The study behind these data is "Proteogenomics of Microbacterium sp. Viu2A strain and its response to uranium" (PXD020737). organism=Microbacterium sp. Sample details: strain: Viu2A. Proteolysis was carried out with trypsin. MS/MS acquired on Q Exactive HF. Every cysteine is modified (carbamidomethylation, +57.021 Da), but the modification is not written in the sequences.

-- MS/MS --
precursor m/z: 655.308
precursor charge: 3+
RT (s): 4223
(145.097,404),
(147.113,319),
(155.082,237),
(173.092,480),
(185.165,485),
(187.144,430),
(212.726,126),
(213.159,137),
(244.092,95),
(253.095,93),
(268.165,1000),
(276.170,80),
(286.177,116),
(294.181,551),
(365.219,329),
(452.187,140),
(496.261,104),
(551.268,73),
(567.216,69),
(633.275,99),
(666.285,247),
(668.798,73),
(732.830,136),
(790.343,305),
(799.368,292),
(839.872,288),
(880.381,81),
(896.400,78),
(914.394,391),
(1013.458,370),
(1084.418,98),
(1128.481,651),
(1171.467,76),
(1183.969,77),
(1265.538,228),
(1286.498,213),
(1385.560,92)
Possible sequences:
* ATIVDGAAHDVDSSEMAFK [99%]
Monoisotopic mass: 1962.8993 Da; Share of listed intensity explained: 81%; Backbone bonds with an ion: 14 of 18; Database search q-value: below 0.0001; From protein: Elongation factor G (fusA, A0A4Y4B0X9); Protein positions: 575-593
Marked peaks: 145.097 is a2 | 147.113 is y1 | 155.082 is b2-18 | 173.092 is b2 | 185.165 is int(IV-28) | 213.159 is int(IV) | 244.092 is int(DGA) | 253.095 is int(HD) | 268.165 is b3-18 | 276.170 is y2-18 | 286.177 is b3 | 294.181 is y2 | 365.219 is y3 | 496.261 is y4 | 633.275 is y11(2+) | 668.798 is y12(2+) | 732.830 is y14(2+) | 790.343 is y15(2+) | 799.368 is y7 | 839.872 is y16(2+) | 896.400 is y17(2+) | 914.394 is y8 | 1013.458 is y9 | 1128.481 is y10 | 1265.538 is y11